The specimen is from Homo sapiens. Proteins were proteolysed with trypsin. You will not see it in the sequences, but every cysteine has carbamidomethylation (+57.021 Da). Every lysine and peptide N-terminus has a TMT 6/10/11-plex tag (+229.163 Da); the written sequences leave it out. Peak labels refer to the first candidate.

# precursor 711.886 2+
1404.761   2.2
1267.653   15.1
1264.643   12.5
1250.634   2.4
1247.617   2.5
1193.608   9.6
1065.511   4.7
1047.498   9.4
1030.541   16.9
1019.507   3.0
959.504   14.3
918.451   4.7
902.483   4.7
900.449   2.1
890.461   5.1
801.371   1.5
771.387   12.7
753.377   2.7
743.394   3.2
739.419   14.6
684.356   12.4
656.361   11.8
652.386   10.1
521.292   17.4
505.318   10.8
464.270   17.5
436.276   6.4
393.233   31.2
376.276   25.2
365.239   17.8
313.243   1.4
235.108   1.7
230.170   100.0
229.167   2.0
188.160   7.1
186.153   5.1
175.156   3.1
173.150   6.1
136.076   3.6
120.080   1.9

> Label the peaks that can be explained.
376.28: y1, 505.32: y2, 652.39: y3, 739.42: y4, 902.48: y5, 959.50: y6, 1030.54: y7, 393.23: b1, 464.27: b2, 521.29: b3, 684.36: b4, 771.39: b5, 918.45: b6, 1047.50: b7, 753.38: b5-18, 900.45: b6-18, 365.24: a1, 436.28: a2, 656.36: a4, 743.39: a5, 890.46: a6, 1019.51: a7, 235.11: SF internal, 120.08: Imm-F, 136.08: Imm-Y, 230.17: cleaved tag

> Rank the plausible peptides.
{"YAGYSFEK": "very high"}